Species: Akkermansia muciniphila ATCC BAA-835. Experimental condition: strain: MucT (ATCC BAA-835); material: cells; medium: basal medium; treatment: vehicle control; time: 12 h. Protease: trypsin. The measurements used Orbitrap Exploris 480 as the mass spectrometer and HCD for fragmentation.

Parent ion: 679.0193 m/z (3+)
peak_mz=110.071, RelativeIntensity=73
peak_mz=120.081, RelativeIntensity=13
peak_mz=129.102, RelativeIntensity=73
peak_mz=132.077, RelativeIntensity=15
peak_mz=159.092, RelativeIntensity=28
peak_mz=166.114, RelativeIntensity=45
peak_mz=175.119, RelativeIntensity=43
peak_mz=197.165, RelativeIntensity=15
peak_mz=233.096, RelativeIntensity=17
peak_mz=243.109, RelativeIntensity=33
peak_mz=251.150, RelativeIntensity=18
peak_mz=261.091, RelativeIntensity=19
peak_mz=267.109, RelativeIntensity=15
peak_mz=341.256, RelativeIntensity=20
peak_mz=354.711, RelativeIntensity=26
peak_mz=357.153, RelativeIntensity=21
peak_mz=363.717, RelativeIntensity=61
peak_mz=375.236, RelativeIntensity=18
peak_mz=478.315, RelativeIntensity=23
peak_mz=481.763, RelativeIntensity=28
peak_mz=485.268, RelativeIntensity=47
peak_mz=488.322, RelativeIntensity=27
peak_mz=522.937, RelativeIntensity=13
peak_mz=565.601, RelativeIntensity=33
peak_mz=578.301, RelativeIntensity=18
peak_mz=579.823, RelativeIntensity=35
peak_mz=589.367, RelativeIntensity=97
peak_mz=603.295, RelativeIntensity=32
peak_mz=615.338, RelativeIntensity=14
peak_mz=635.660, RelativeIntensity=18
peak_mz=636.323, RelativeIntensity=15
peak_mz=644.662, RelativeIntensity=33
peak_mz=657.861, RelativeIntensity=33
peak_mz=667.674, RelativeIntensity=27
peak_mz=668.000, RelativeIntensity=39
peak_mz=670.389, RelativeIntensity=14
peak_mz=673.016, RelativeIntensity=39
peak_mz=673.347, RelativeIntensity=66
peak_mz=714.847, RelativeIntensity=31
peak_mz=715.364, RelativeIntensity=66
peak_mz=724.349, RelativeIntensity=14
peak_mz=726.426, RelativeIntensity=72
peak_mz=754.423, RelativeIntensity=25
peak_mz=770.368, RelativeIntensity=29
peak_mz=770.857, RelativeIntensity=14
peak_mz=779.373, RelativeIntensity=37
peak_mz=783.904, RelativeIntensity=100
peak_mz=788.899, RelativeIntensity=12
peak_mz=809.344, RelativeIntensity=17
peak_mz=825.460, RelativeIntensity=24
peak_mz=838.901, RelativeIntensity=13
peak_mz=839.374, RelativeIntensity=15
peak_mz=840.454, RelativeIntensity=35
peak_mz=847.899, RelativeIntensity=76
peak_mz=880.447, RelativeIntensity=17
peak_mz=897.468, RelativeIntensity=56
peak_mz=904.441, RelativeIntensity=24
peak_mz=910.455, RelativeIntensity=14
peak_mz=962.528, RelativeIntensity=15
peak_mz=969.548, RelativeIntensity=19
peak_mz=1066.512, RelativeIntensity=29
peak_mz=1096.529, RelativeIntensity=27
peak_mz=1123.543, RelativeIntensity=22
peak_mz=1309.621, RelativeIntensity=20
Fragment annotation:
imm. H 110.07
imm. W 159.09
y1 175.12
internal IH 251.15
internal HE 267.11
b3 341.26
y6-H2O++ 354.71
y6++ 363.72
y3 375.24
b4 478.32
y8++ 485.27
y4 488.32
y15+++ 565.60
y10++ 578.30
y5 589.37
y16+++ 603.30
y17+++ 636.32
p-H2O+++ 673.02
p-NH3+++ 673.35
y13++ 714.85
y6 726.43
y14-H2O++ 770.37
y14-NH3++ 770.86
y14++ 779.37
y15-H2O++ 838.90
y15++ 847.90
b8 880.45
y16++ 904.44
b10 1066.51
b11 1123.54
b12 1309.62
Sequence: KVIHEGTDADGWHTLTVR
Confidence in the match: 0.99
PTMs: none | Molecular formula: C89H139N27O28 | Precursor error: +3.8 ppm | Taxon: Akkermansia muciniphila | Neutral mass: 2034.036 Da | Residues whose order the peaks leave open: G6-D8, A9-D10, T16-V17